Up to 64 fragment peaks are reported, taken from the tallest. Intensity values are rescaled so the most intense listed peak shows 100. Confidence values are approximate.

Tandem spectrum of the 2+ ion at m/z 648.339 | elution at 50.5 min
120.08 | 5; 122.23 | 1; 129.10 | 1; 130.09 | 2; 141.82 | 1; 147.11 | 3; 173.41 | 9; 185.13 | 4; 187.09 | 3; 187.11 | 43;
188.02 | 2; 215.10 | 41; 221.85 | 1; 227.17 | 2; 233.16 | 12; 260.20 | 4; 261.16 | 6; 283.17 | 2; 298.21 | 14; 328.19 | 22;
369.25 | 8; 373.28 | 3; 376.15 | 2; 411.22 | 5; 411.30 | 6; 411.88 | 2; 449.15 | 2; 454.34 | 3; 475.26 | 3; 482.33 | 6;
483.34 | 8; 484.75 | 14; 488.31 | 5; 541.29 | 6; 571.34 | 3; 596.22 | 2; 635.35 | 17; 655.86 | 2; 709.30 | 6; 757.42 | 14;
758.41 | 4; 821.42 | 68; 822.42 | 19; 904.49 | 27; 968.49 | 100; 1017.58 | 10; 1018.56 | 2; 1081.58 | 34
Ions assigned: 120.08 -> imm(F) | 129.10 -> y1-H2O+ | 130.09 -> y1-NH3+ | 147.11 -> y1+ | 187.11 -> a2+ | 215.10 -> b2+ | 227.17 -> LL internal | 233.16 -> IF-CO internal | 260.20 -> y2+ | 261.16 -> IF internal | 328.19 -> b3+ | 373.28 -> y3+ | 376.15 -> M(ox)N(deam)L internal | 411.22 -> y6++ | 449.15 -> WM(ox)N(deam) internal | 475.26 -> b4+ | 484.75 -> y7++ | 488.31 -> y4+ | 541.29 -> y8++ | 596.22 -> FWM(ox)N(deam) internal | 635.35 -> y5+ | 757.42 -> y6-CH4SO+ | 821.42 -> y6+ | 904.49 -> y7-CH4SO+ | 968.49 -> y7+ | 1017.58 -> y8-CH4SO+ | 1081.58 -> y8+
Ranking:
#1 DVIFWM(ox)N(deam)LLK (0.99)
Calculated monoisotopic mass: 1294.6631 Da | Intensity explained: 81% | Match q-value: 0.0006

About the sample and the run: The sample derives from Ferrimicrobium acidiphilum DSM 19497. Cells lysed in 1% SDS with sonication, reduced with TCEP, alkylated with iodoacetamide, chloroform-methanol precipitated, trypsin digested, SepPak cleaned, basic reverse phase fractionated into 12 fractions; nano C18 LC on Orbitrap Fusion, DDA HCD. Sample conditions: strain: DSM 19497; material: cells. Proteins were digested with trypsin. Which instrument and fragmentation? Orbitrap Fusion and HCD.